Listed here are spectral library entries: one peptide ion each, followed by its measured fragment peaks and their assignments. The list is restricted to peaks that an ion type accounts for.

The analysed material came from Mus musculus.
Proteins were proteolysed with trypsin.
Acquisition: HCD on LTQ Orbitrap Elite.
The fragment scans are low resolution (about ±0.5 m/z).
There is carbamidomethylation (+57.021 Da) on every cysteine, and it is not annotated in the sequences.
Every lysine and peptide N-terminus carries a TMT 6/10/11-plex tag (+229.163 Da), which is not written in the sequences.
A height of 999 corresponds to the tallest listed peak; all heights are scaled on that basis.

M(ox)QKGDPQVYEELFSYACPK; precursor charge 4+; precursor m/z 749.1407
{120.1, 636} [imm F]
{136.1, 999} [imm Y]
{376.3, 405} [y1]
{473.3, 940} [y2]
{517.8, 706} [b5^2]
{630.4, 844} [b7^2]
{633.4, 316} [y3]
{679.9, 694} [b8^2]
{704.4, 267} [y4]
{867.5, 285} [y5]
{890.5, 565} [b11^2]
Probability: 0.99

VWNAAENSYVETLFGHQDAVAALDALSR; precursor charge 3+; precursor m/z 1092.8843
{110.1, 999} [imm H]
{136.1, 845} [imm Y]
{159.1, 188} [imm W]
{175.1, 337} [y1]
{301.2, 480} [a1]
{329.2, 409} [b1]
{446.3, 926} [y4]
{551.3, 455} [y11^2 or b8^2]
{629.4, 328} [b3]
{700.4, 532} [b4]
{701.4, 279} [b4 isotope]
{771.4, 701} [b5]
{816.5, 454} [y8]
{900.5, 567} [b6]
{986.6, 672} [y10]
{987.6, 284} [y10 isotope]
{1101.7, 831} [y11]
{1102.7, 340} [y11 isotope]
{1229.8, 539} [y12]
{1230.8, 284} [y12 isotope]
{1264.7, 256} [b9]
{1372.8, 240} [y26-H2O^2]
{1423.9, 375} [y14]
Probability: 0.99